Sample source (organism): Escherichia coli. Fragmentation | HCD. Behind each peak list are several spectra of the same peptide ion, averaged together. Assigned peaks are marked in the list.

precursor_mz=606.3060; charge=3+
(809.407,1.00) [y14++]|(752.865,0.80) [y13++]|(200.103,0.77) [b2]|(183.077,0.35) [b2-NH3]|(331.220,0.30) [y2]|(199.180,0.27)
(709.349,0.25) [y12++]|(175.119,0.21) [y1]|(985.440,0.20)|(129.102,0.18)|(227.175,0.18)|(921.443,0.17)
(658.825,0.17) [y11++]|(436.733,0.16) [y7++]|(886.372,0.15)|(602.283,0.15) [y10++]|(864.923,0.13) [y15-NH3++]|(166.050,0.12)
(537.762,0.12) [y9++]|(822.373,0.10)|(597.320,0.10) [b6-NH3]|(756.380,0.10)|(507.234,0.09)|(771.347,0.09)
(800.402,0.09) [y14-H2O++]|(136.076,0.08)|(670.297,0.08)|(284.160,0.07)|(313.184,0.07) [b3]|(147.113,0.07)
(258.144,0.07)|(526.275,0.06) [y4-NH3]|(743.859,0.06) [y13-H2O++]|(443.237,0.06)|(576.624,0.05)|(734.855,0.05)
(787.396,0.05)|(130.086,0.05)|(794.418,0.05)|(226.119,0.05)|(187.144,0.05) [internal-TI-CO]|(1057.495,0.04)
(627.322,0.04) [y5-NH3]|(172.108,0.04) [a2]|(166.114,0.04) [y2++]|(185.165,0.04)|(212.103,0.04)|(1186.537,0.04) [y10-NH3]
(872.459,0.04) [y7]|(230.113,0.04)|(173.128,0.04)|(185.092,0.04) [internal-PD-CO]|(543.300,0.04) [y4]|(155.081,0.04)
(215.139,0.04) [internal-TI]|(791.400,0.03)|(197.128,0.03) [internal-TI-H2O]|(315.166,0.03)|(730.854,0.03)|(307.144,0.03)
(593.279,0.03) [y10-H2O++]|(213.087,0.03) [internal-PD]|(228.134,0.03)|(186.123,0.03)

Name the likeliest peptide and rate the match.
1) AQLSTIESDEVTPDRR (99%)

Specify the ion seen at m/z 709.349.
The identity of the m/z 709.349 peak is y12++: the last 12 residues (TIESDEVTPDRR), charge 2+.